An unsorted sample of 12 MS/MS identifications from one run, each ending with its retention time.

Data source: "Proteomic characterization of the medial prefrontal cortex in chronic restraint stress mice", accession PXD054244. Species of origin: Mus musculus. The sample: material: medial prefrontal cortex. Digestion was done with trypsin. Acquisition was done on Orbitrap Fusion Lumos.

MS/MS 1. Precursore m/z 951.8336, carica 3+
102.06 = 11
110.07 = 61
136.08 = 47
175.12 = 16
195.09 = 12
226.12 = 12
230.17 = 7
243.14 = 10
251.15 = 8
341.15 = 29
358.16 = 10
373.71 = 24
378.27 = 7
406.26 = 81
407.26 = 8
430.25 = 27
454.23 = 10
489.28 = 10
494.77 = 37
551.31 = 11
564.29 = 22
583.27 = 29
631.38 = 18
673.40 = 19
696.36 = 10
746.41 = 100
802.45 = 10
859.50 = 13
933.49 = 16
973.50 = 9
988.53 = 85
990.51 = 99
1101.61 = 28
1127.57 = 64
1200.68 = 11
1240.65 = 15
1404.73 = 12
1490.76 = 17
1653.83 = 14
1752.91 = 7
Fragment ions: 175.12: y1 +R, 489.28: y4 +SNL, 673.40: y6 +AL, 802.45: y7 +E, 933.49: y8 +M, 990.51: y9 +G, 1127.57: y10 +H, 564.29: y10^2, 1240.65: y11 +L, 1490.76: y13 +SY, 1653.83: y14 +Y, 1752.91: y15 +V, 406.26: b1 +(tmtpro)-T, 631.38: b3 +PQ, 746.41: b4 +D, 859.50: b5 +L, 988.53: b6 +E, 1101.61: b7 +I, 1200.68: b8 +V, 378.27: a1, 195.09: int HG, 226.12: int PQ, 243.14: int LE, 251.15: int LH, 341.15: int PQD, 358.16: int DLE, 454.23: int PQDL, 583.27: int PQDLE, 696.36: int PQDLEI, 102.06: imm E, 110.07: imm H, 136.08: imm Y
First choice: (tmtpro)-TPQDLEIVYSYLHGMEALSNLR
Confidence in the match: secure
Elution time: 59.1 minutes

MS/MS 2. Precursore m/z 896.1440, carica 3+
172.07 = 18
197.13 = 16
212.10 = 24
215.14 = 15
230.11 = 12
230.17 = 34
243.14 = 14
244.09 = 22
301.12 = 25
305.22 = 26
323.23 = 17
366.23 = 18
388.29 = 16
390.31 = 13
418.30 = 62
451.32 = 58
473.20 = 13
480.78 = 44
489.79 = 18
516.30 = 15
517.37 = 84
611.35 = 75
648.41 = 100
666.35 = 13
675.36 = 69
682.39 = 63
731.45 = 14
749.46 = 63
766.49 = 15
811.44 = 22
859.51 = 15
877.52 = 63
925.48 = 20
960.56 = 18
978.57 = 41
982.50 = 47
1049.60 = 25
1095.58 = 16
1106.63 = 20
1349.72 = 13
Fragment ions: 451.32: y1 +K(tmtpro), 611.35: y2 +C(cam), 682.39: y3 +A, 811.44: y4 +E, 925.48: y5 +N, 982.50: y6 +G, 1095.58: y7 +L, 418.30: b1 +(tmtpro)-L, 517.37: b2 +V, 648.41: b3 +M, 749.46: b4 +T, 877.52: b5 +Q, 978.57: b6 +T, 1049.60: b7 +A, 1106.63: b8 +G, 1349.72: b10 +NE, 731.45: b4-18, 859.51: b5-18, 960.56: b6-18, 390.31: a1, 172.07: int GN, 212.10: int TQ-18, 215.14: int EI-28, 230.11: int TQ, 243.14: int EI, 244.09: int NE, 301.12: int GNE, 305.22: tag ion
First choice: (tmtpro)-LVMTQTAGNEIELGNEAC(cam)K(tmtpro)
Confidence in the match: secure
Elution time: 42.7 minutes

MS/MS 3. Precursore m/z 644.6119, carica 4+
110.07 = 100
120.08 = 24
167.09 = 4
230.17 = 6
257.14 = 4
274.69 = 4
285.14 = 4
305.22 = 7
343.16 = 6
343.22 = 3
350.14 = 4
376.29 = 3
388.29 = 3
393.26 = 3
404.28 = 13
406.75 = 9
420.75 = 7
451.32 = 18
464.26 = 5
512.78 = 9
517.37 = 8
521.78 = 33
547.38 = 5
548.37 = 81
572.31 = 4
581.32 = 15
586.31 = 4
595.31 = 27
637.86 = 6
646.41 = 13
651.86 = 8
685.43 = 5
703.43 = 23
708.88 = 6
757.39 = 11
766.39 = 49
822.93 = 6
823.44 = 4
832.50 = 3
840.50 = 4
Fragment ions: 451.32: y1 +K(tmtpro), 548.37: y2 +P, 274.69: y2^2, 685.43: y3 +H, 343.22: y3^2, 832.50: y4 +F, 404.28: b1 +(tmtpro)-V, 517.37: b2 +L, 646.41: b3 +E, 703.43: b4 +G, 840.50: b5 +H, 420.75: b5^2, 464.26: b6^2 +S, 521.78: b7^2 +D, 595.31: b8^2 +F, 651.86: b9^2 +I, 708.88: b10^2 +N, 766.39: b11^2 +D, 822.93: b12^2 +L, 512.78: b7-18^2, 586.31: b8-18^2, 757.39: b11-18^2, 376.29: a1, 257.14: int FH-28, 285.14: int FH, 343.16: int IND, 350.14: int SDF, 110.07: imm H, 120.08: imm F, 305.22: tag ion
First choice: (tmtpro)-VLEGHSDFINDLVFHPK(tmtpro)
Confidence in the match: secure
Elution time: 48.2 minutes

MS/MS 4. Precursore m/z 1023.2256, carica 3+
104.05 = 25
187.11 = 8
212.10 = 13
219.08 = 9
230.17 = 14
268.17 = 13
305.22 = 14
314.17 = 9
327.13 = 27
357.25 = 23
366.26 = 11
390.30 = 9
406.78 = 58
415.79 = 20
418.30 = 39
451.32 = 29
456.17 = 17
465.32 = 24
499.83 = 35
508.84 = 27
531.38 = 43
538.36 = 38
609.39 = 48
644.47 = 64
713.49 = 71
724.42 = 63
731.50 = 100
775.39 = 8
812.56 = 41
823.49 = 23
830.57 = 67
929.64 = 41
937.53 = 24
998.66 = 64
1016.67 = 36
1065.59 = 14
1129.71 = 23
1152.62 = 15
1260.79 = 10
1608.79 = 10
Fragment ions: 451.32: y1 +K(tmtpro), 538.36: y2 +S, 609.39: y3 +A, 724.42: y4 +D, 823.49: y5 +V, 937.53: y6 +N, 1065.59: y8 +GA, 1152.62: y9 +S, 418.30: b1 +(tmtpro)-I, 531.38: b2 +L, 644.47: b3 +L, 731.50: b4 +S, 830.57: b5 +V, 929.64: b6 +V, 1016.67: b7 +S, 1260.79: b9 +ML, 713.49: b4-18, 812.56: b5-18, 998.66: b7-18, 1129.71: b8-18, 390.30: a1, 187.11: int SV, 212.10: int PN, 219.08: int SM, 314.17: int LAE, 327.13: int PND, 456.17: int EPND, 104.05: imm M, 305.22: tag ion
First choice: (tmtpro)-ILLSVVSMLAEPNDESGANVDASK(tmtpro)
Confidence in the match: secure
Elution time: 60.8 minutes

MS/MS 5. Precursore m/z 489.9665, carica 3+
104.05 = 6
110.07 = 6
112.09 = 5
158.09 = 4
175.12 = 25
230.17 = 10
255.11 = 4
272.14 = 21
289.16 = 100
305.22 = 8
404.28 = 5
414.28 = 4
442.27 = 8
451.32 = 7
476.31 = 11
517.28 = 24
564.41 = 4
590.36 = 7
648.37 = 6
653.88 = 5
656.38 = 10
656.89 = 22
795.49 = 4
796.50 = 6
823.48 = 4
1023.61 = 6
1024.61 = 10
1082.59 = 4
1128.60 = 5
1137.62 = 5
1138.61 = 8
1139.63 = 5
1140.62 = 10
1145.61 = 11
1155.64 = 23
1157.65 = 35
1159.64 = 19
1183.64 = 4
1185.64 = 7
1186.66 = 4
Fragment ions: 175.12: y1 +R, 289.16: y2 +N, 517.28: y4 +LD, 404.28: b1 +(tmtpro)-V, 476.31: b3^2 +K(tmtpro)D, 590.36: b5^2 +LD, 158.09: y1-17, 272.14: y2-17, 112.09: imm R-17, 305.22: tag ion
First choice: (tmtpro)-VK(tmtpro)DLDNR
Confidence in the match: secure
Elution time: 24.1 minutes

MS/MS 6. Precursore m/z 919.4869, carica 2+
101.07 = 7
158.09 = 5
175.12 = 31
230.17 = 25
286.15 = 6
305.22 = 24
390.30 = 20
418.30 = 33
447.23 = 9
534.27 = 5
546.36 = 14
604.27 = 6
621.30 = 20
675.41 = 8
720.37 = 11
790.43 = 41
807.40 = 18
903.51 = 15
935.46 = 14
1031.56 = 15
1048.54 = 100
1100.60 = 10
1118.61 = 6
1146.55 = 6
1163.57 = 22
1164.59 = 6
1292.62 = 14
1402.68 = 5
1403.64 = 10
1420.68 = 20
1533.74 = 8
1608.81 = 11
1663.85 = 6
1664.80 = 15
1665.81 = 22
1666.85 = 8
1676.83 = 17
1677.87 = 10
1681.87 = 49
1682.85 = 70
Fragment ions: 175.12: y1 +R, 447.23: y4 +GSQ, 534.27: y5 +S, 621.30: y6 +S, 720.37: y7 +V, 807.40: y8 +S, 935.46: y9 +Q, 1048.54: y10 +L, 1163.57: y11 +D, 1292.62: y12 +E, 1420.68: y13 +Q, 418.30: b1 +(tmtpro)-L, 546.36: b2 +Q, 675.41: b3 +E, 790.43: b4 +D, 903.51: b5 +L, 1118.61: b7 +QS, 1663.85: b13, 158.09: y1-17, 286.15: y2-17, 604.27: y6-17, 1146.55: y11-17, 1402.68: y13-18, 1403.64: y13-17, 1100.60: b7-18, 390.30: a1, 101.07: imm Q, 305.22: tag ion
First choice: (tmtpro)-LQEDLQSVSSGSQR
Confidence in the match: secure
Elution time: 35.4 minutes

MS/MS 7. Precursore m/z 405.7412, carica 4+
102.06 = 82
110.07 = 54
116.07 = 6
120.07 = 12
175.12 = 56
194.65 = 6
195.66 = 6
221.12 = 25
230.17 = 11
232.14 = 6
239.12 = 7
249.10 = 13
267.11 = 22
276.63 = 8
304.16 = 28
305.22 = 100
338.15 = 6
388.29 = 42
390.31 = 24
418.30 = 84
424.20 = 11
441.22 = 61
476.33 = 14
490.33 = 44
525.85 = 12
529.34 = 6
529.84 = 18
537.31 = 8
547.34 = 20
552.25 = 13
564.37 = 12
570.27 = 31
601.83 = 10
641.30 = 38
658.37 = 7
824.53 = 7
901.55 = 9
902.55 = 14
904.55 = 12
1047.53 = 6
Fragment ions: 175.12: y1 +R, 304.16: y2 +E, 441.22: y3 +H, 221.12: y3^2, 570.27: y4 +E, 641.30: y5 +A, 537.31: y6^2 +K(tmtpro), 601.83: y7^2 +E, 418.30: b1 +(tmtpro)-L, 547.34: b2 +E, 490.33: b3^2 +K(tmtpro), 525.85: b4^2 +A, 424.20: y3-17, 552.25: y4-18, 276.63: y4-18^2, 390.31: a1, 239.12: int EH-28, 249.10: int EH-18, 267.11: int EH, 338.15: int AEH, 102.06: imm E, 110.07: imm H, 305.22: tag ion
First choice: (tmtpro)-LEK(tmtpro)AEHER
Confidence in the match: secure
Elution time: 21.1 minutes

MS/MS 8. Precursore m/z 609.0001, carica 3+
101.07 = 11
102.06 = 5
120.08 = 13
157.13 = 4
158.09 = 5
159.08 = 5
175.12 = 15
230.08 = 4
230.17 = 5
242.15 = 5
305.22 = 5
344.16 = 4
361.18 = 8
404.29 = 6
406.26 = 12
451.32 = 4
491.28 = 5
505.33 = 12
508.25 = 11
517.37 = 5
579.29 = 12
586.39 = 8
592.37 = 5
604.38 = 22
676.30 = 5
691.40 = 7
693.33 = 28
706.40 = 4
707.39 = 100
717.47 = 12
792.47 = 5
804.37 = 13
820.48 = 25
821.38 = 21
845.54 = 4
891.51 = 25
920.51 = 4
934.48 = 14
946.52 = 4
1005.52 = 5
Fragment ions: 175.12: y1 +R, 361.18: y3 +GE, 508.25: y4 +F, 579.29: y5 +A, 693.33: y6 +N, 934.48: y8 +LQ, 1005.52: y9 +A, 406.26: b1 +(tmtpro)-T, 505.33: b2 +V, 592.37: b3 +S, 707.39: b4 +D, 820.48: b5 +L, 891.51: b6 +A, 158.09: y1-17, 344.16: y3-17, 676.30: y6-17, 804.37: y7-17, 242.15: int LQ, 101.07: imm Q, 102.06: imm E, 120.08: imm F, 305.22: tag ion
First choice: (tmtpro)-TVSDLALQNAFGER
Confidence in the match: secure
Elution time: 44.8 minutes

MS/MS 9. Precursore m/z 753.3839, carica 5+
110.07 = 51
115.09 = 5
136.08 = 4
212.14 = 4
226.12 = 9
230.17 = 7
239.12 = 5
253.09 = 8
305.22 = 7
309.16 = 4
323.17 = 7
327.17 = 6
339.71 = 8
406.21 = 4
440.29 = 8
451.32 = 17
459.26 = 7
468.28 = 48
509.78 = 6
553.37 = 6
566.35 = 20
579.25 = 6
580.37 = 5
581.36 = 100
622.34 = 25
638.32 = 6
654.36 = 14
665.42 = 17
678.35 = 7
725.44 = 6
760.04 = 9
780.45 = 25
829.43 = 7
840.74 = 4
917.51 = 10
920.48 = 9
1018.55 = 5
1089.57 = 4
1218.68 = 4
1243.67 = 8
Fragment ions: 451.32: y1 +K(tmtpro), 566.35: y2 +D, 665.42: y3 +V, 780.45: y4 +D, 917.51: y5 +H, 459.26: y5^2, 1018.55: y6 +T, 509.78: y6^2, 1243.67: y8 +PQ, 622.34: y8^2, 829.43: y12^2, 468.28: b1 +(tmtpro)-Y, 581.36: b2 +L, 1218.68: b8, 920.48: b13^2, 760.04: b17^3, 678.35: y9-17^2, 440.29: a1, 553.37: a2, 226.12: int PQ, 239.12: int TH, 253.09: int DH, 309.16: int PQT-18, 323.17: int PPQ, 327.17: int PQT, 579.25: int PQTHD, 638.32: int PPQTVD, 110.07: imm H, 136.08: imm Y, 305.22: tag ion
First choice: (tmtpro)-YLPPQTVDHINQEHEGDLEPQTHDVDK(tmtpro)
Confidence in the match: secure
Elution time: 31.3 minutes

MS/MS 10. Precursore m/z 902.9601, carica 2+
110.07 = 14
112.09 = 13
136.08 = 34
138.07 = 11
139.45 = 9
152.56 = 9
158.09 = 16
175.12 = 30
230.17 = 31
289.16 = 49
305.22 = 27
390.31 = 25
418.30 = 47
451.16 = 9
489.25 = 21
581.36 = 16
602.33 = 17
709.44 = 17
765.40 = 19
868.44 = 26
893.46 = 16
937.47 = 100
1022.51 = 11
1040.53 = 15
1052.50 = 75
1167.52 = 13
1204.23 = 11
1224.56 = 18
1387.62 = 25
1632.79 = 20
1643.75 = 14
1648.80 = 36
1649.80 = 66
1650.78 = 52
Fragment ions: 175.12: y1 +R, 289.16: y3 +GG, 489.25: y5 +AE, 602.33: y6 +L, 765.40: y7 +Y, 937.47: y9 +AT, 1052.50: y10 +D, 1167.52: y11 +D, 1224.56: y12 +G, 1387.62: y13 +Y, 418.30: b1 +(tmtpro)-L, 581.36: b2 +Y, 868.44: b5 +GDD, 1040.53: b7 +AT, 158.09: y1-17, 1022.51: b7-18, 390.31: a1, 112.09: imm R-17, 136.08: imm Y, 305.22: tag ion
First choice: (tmtpro)-LYGDDATYLAEGGR
Confidence in the match: secure
Elution time: 39.7 minutes

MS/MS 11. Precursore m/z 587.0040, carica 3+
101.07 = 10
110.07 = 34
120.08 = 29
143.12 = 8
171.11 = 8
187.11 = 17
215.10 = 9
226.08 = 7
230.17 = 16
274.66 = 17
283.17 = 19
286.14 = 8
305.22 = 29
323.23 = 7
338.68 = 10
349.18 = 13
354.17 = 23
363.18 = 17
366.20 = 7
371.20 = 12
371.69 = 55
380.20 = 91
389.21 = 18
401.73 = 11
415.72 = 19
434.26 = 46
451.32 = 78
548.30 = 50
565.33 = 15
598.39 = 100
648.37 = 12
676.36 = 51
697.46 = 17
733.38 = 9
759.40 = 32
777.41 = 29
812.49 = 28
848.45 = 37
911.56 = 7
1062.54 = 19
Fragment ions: 451.32: y1 +K(tmtpro), 598.39: y2 +F, 697.46: y3 +V, 812.49: y4 +D, 911.56: y5 +V, 434.26: b1 +(tmtpro)-E, 548.30: b2 +N, 676.36: b3 +Q, 777.41: b4 +T, 848.45: b5 +A, 1062.54: b7 +VD, 759.40: b4-18, 648.37: a3, 143.12: int AV-28, 171.11: int AV, 187.11: int VD-28, 215.10: int VD, 286.14: int AVD, 101.07: imm Q, 120.08: imm F, 305.22: tag ion
First choice: (tmtpro)-ENQTAVDVFK(tmtpro)
Confidence in the match: secure
Elution time: 37.7 minutes

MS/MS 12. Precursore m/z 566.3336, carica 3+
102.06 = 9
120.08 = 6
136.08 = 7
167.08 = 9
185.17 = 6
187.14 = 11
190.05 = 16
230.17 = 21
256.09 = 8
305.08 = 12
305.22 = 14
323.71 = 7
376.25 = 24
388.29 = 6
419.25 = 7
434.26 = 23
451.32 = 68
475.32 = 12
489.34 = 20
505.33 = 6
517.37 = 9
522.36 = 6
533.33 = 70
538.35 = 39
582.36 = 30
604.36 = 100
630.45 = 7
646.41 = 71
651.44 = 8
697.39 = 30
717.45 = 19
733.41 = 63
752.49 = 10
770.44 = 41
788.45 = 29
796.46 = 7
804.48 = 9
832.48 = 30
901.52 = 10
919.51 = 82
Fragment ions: 451.32: y1 +K(tmtpro), 582.36: y2 +M, 697.39: y3 +D, 796.46: y4 +V, 376.25: b1 +(tmtpro)-A, 489.34: b2 +I, 604.36: b3 +D, 788.45: b5 +PS, 770.44: b5-18, 305.22: tag ion
First choice: (tmtpro)-AIDPSLVDMK(tmtpro)
Confidence in the match: secure
Further peaks fit a co-eluting peptide: (tmtpro)-AVEEVITISK(tmtpro), charge 3, m/z 566.35; its peaks: 475.32: b2, 538.35: y2, 651.44: y3, 733.41: b4, 752.49: y4, 832.48: b5
Elution time: 43.3 minutes